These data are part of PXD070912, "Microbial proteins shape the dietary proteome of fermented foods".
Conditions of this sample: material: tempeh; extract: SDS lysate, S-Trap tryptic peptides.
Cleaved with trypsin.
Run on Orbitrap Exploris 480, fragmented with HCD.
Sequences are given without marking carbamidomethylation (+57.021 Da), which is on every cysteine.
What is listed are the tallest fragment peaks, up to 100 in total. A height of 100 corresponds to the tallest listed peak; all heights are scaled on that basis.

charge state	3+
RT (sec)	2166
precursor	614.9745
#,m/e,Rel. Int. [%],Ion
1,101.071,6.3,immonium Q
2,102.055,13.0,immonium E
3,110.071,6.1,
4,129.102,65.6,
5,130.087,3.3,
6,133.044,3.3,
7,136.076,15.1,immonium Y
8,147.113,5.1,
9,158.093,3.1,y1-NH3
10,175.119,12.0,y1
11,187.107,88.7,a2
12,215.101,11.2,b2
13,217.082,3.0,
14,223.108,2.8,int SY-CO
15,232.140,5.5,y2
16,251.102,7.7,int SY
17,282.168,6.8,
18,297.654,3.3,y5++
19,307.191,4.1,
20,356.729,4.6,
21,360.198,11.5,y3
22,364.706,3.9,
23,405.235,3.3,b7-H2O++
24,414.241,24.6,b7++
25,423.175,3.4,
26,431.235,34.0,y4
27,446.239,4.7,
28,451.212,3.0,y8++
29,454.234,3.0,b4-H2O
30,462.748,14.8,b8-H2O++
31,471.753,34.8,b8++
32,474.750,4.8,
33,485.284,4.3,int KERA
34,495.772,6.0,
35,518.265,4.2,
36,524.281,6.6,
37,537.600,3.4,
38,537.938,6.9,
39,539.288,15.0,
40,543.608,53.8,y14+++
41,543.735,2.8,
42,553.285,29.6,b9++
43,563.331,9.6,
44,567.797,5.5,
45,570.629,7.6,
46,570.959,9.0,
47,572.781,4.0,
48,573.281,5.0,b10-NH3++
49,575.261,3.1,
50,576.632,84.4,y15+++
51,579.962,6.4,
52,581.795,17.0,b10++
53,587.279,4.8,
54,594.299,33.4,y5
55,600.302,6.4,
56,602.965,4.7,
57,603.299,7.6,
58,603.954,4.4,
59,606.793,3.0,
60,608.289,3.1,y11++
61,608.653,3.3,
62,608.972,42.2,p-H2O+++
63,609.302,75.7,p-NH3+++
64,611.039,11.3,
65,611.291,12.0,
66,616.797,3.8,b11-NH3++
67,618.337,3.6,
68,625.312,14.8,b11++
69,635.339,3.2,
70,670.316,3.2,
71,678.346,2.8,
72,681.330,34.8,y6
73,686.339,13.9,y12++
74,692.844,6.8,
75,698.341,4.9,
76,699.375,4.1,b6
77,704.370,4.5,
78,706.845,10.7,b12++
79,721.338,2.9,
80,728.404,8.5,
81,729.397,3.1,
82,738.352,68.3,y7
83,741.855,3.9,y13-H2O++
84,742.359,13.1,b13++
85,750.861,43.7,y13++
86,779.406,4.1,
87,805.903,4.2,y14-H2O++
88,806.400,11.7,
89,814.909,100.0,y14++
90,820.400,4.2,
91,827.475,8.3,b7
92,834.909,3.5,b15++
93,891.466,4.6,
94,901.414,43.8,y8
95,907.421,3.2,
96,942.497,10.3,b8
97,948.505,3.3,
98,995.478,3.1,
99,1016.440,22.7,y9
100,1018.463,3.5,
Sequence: DVKERAKDYGSYAQGR [very high]
Modifications: none
Formula: C78H123N25O27
Mass error: -0.2 ppm
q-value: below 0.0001
Observed mass: 1841.902 Da
Stretches of unproven order: none